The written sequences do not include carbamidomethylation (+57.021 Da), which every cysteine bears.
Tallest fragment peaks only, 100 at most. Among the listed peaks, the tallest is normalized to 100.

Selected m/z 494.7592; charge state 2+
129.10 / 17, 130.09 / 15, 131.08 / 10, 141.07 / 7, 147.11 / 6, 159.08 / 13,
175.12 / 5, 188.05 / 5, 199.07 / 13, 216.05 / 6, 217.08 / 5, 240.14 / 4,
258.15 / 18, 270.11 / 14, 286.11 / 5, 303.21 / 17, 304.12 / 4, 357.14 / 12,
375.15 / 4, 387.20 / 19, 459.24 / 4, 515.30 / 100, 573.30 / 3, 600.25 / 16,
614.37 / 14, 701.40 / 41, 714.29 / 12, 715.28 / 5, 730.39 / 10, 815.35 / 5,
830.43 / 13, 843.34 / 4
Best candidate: ASESVPDRK
Estimated confidence: 99%
Modified residues: none
Chemical formula: C40H69N13O16
Intensity explained: 78%
Bonds covered: 7 of 8
Observed mass: 987.504 Da
Specificity: one end was not made by the enzyme
Assigned peaks: y_4 at 515.30 | y_6 at 701.40 | y_4^2 at 258.15 | y_2 at 303.21 | y_1-H2O at 129.10 | y_1-NH3 at 130.09 | b_3-H2O at 270.11 | y_5 at 614.37 | int(SE-H2O) at 199.07 | y_7 at 830.43 | b_2 at 159.08 | b_4-H2O at 357.14 | a_2 at 131.08 | b_2-H2O at 141.07 | y_1 at 147.11 | int(SE) at 217.08 | int(SES-H2O) at 286.11 | b_4 at 375.15 | y_8^2 at 459.24 | int(SES) at 304.12

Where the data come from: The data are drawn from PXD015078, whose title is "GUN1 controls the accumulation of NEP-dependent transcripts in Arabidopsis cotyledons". Material from Arabidopsis thaliana was analysed. Sample details: strain: Col-0; genotype: wild type; material: seedlings (cotyledons); treatment: lincomycin; time: 6 days after sowing; extract: soluble protein fraction. The proteins were cleaved with trypsin. MS/MS acquired on Q Exactive.